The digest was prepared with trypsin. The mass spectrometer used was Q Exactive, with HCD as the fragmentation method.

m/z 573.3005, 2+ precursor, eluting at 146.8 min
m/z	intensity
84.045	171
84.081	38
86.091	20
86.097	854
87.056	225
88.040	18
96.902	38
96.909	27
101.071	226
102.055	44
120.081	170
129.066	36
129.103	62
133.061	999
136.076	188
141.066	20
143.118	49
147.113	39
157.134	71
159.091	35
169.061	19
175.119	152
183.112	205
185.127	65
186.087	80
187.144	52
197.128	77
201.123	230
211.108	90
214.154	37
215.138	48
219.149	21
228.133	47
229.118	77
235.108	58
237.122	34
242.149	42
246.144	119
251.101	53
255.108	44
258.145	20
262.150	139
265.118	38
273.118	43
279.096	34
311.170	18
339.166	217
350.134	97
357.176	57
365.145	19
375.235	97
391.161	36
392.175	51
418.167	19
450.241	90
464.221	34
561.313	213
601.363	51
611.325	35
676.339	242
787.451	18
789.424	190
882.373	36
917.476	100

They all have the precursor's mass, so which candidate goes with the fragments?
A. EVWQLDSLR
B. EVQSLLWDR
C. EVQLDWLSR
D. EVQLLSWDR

EVQLDWLSR, listed as C. Matched b and y fragment ions: 4 for A, 5 for B, 9 for C and 6 for D.

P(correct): 99%
Labelled peaks: immonium E-H2O = 84.045; immonium L/I = 86.097; immonium D = 88.040; immonium Q = 101.071; a1 = 102.055; immonium W = 159.091; y1 = 175.119; a2 = 201.123; b2-H2O = 211.108; internal-QL-CO = 214.154; internal-VQ = 228.133; b2 = 229.118; internal-QL = 242.149; y2 = 262.150; b3-H2O = 339.166; b3 = 357.176; y3 = 375.235; y7-H2O++ = 450.241; y4 = 561.313; y5 = 676.339; y6 = 789.424; y7 = 917.476